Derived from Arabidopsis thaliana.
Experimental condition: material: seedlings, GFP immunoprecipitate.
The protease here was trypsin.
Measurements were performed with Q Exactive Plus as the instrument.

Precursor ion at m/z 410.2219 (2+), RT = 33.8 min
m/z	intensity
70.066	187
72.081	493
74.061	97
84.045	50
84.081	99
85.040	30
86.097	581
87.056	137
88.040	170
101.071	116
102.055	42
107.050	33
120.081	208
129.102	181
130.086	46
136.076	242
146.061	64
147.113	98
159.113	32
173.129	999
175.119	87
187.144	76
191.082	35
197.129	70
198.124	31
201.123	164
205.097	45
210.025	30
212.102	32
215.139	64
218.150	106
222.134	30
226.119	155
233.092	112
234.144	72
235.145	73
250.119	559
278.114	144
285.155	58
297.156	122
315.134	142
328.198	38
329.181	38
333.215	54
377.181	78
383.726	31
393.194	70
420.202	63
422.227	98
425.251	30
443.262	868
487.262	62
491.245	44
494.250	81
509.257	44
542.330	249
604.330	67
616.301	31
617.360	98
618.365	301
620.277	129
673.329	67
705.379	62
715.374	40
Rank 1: NYVPQAK [almost certain]
Theoretical neutral mass: 818.4287 Da
Mass error: +0.7 ppm
Matched intensity: 50%
Bond coverage: 4 of 6
Residues whose order the peaks leave open: N1-Y2, P4-Q5
Annotated peaks:
443.26  y4
250.12  a2
72.08  immonium V
542.33  y5
136.08  immonium Y
70.07  immonium P
129.10  y1-H2O
201.12  y2-NH3
226.12  int PQ
278.11  b2
87.06  a1
297.16  int PQA
101.07  immonium Q
218.15  y2
84.08  immonium K-NH3
147.11  y1
377.18  b3
197.13  int VP
673.33  b6
84.05  immonium Q-NH3
130.09  y1-NH3
328.20  y3-H2O
329.18  y3-NH3
198.12  int PQ-CO
222.13  y4^2+
425.25  y4-H2O